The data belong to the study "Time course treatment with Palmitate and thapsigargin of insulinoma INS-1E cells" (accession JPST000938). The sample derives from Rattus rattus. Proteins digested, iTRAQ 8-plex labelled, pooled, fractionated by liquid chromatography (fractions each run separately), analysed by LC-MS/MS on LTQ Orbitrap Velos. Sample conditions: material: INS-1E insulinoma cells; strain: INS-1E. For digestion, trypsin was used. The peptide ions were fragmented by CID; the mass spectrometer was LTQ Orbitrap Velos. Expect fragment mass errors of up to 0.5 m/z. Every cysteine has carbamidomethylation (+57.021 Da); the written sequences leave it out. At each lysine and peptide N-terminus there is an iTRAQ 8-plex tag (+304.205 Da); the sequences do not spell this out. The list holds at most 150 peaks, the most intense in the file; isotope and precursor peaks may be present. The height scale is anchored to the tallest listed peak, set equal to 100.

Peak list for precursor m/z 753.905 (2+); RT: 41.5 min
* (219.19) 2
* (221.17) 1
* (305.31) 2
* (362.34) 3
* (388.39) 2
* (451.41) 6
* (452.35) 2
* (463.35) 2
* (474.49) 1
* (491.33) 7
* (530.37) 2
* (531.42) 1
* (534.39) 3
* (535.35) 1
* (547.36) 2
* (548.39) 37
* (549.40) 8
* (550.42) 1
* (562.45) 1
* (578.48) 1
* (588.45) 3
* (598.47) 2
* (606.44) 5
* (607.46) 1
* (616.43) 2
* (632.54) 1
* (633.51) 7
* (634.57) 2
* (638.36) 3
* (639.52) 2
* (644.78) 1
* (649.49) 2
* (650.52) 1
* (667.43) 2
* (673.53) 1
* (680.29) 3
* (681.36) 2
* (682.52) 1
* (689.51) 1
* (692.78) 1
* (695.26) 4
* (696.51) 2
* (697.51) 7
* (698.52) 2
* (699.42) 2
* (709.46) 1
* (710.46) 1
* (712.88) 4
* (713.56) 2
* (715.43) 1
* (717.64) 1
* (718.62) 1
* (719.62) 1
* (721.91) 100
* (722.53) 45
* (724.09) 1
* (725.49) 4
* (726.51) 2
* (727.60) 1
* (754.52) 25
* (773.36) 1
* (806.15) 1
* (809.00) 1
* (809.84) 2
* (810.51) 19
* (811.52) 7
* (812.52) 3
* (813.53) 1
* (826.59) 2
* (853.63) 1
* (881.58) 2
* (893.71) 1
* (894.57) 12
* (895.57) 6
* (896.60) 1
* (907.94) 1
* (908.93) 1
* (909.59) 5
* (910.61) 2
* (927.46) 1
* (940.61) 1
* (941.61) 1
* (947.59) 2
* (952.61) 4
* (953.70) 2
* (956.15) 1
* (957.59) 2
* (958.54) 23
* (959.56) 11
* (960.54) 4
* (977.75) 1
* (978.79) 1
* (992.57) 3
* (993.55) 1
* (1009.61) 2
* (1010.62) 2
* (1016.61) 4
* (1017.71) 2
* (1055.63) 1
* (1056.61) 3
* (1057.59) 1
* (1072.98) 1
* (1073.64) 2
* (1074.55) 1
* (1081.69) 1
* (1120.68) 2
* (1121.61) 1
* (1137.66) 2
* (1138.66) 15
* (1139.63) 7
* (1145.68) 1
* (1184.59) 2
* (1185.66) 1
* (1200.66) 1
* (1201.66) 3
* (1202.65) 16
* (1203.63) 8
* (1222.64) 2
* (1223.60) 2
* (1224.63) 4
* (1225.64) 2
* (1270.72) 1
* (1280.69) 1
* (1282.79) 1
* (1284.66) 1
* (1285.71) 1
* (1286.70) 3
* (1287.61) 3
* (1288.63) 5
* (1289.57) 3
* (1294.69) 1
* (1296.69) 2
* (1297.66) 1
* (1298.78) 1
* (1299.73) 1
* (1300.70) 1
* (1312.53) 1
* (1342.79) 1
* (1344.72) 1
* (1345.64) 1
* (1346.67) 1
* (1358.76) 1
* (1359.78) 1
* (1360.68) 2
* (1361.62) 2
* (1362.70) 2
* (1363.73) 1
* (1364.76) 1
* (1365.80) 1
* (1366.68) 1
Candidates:
#1 GEGFDVM[Oxidation]K (0.99)
PTMs: oxidation on M7
Molecular formula: C52[13C]14H107N15[15N]2O20S
Calculated mass: 1505.8009 Da
Matched intensity: 23%
Backbone bonds with an ion: 6 of 7
Observed mass: 1505.795 Da
Residues whose order the peaks leave open: F4-D5
Peak assignments: b1 (362.34), y1 (451.41), y1 isotope (452.35), b2 (491.33), b3-H2O (530.37), b3 (548.39), b3 isotope (549.40), a4 (667.43), y3 (697.51), y3 isotope (698.52), b5 (810.51), b5 isotope (811.52), b6 (909.59), b6 isotope (910.61), y5 (959.56), y5 isotope (960.54), y6 (1016.61), y6 isotope (1017.71), b7 (1056.61), b7 isotope (1057.59)